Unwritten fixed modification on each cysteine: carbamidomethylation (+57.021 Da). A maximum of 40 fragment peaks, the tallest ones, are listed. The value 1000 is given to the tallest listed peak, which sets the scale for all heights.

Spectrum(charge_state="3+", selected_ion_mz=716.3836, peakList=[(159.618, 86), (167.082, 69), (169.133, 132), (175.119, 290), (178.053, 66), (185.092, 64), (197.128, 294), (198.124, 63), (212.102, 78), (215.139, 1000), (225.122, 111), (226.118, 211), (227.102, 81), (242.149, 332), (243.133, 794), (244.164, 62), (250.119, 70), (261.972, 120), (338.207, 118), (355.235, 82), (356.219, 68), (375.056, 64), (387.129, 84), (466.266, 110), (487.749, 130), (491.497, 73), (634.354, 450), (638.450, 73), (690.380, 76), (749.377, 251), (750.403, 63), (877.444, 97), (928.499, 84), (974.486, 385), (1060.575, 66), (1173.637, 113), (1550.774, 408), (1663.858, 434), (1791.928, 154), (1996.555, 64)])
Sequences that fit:
#1 ELLQLSKPELPQDGTSTLR with a sodium ion in place of a proton (+21.982 Da) (unlocalised) | 0.90
Protein: Proenkephalin-A (PENK, P01210)
Measured neutral mass: 2146.129 Da
Explained peaks: y1 = 175.119, internal PQ-CO = 198.124, a2 = 215.139, b2-H2O = 225.122, internal PQ = 226.118, internal LQ = 242.149, b2 = 243.133, b3-H2O = 338.207, internal LLQ = 355.235, b3 = 356.219, b4-H2O = 466.266, y9^2 = 487.749, y6 = 634.354, y7 = 749.377, y8 = 877.444, y9 = 974.486, b9 = 1060.575, b10 = 1173.637, y14 = 1550.774, y15 = 1663.858, y16 = 1791.928

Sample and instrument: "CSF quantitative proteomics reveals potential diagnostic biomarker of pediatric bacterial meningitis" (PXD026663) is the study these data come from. The sample under study is from Homo sapiens. Enzymatic digestion was performed using trypsin. MS/MS acquired on Q Exactive. Charge deconvolution was applied to those fragments whose charge was readable.